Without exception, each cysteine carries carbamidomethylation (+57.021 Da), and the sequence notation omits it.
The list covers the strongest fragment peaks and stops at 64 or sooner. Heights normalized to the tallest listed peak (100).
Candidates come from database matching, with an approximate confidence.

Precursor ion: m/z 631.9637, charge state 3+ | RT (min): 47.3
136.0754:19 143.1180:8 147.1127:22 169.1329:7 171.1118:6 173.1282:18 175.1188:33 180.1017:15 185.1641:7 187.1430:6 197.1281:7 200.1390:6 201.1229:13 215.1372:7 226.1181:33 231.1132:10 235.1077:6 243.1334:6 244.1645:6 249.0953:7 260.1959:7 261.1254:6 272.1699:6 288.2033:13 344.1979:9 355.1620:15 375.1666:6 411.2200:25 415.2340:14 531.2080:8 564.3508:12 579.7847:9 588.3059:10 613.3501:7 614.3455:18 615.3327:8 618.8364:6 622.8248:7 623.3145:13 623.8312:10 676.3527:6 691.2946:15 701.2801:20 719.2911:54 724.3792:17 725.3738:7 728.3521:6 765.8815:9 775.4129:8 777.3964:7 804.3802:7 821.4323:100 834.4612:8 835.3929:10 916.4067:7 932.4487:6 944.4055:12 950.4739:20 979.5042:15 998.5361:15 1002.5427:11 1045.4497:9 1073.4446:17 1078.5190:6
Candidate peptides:
  GSRDDTSPQEPCYLLR (confidence 0.99)
Formula: C78H124N24O29S | Calculated monoisotopic mass: 1892.8687 Da | Precursor error: +0.3 ppm | Cleavages seen: 9 of 15 | Species: Mus musculus
Peak assignments: imm. Y = 136.08 | y1 = 175.12 | internal PQ = 226.12 | y2 = 288.20 | internal PQE = 355.16 | y6(2+) = 411.22 | b5 = 531.21 | y4 = 564.35 | y9-NH3(2+) = 579.78 | y9(2+) = 588.31 | a7 = 691.29 | b7-H2O = 701.28 | b7 = 719.29 | y5 = 724.38 | y6 = 821.43 | a9 = 916.41 | y7-H2O = 932.45 | b9 = 944.41 | y7 = 950.47 | a10 = 1045.45 | b10 = 1073.44 | y8 = 1078.52

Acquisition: The origin of the sample is Mus musculus. Conditions of this sample: strain: C57BL/6; material: jejunum enterocytes. Digestion: trypsin. The spectra were recorded with HCD fragmentation.